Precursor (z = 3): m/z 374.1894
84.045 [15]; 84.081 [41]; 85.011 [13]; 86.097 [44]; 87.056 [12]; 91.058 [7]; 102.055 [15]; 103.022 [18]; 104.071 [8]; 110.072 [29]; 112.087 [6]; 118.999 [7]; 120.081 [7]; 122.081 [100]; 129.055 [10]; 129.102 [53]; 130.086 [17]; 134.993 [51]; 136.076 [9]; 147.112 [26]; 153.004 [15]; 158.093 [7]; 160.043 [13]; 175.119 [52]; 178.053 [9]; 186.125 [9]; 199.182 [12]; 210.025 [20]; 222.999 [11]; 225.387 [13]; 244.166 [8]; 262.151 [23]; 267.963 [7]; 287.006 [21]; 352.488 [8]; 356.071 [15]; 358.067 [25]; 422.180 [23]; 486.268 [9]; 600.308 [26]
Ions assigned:
  175.119 y1 +R
  262.151 y2 +S
  422.180 y3 +C[Carbamidomethyl]
  486.268 b4
  600.308 b5 +N
  158.093 y1-17
  84.045 imm(E-18)
  87.056 imm(N)
  102.055 imm(E)
  112.087 imm(R-17)
ID: TRVENVC[Carbamidomethyl]SR (very high)
Molecular formula: C43H77N17O16S; Monoisotopic mass: 1119.5455 Da; Share of listed intensity explained: 23%; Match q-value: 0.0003; Source protein: Diphthine--ammonia ligase (DPH6, Q12429); Organism: Saccharomyces cerevisiae

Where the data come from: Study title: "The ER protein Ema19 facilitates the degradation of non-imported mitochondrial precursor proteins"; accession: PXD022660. Species listed for the study: Chlamydomonas reinhardtii and Saccharomyces cerevisiae. Enzyme: trypsin. MS/MS acquired on Q Exactive HF. Fragment m/z values are singly charged equivalents where a charge could be assigned, and as recorded otherwise.